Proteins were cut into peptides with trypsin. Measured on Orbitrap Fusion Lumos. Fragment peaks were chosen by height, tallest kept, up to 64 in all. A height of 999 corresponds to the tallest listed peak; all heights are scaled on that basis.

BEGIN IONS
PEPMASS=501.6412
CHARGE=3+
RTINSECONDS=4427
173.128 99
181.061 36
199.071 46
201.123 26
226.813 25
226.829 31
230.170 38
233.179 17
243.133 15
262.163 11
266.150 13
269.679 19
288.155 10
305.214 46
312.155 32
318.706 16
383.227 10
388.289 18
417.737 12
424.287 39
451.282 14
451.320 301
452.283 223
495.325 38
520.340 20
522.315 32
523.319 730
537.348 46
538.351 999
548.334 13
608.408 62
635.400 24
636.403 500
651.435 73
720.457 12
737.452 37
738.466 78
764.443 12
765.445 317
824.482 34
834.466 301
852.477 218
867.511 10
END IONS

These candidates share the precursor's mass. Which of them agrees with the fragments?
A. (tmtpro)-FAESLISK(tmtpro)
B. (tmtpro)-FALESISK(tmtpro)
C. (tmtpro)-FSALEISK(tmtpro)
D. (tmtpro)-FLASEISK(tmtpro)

Best fit: B
Matched b and y ion counts: 7 for A, 11 for B, 6 for C and 8 for D.

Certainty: 0.99
Interpreted peaks: y1 (451.32), y2 (538.35), y2^2+ (269.68), y3 (651.44), y4 (738.47), y5 (867.51), b1 (452.28), b2 (523.32), b3 (636.40), b4 (765.45), b5 (852.48), y2-H2O (520.34), y4-H2O (720.46), b5-H2O (834.47), a1 (424.29), a2 (495.33), a3 (608.41), a4 (737.45), a5 (824.48), internal SI-CO (173.13), internal SI (201.12), internal LE (243.13), internal SIS (288.16), intact tag (305.21)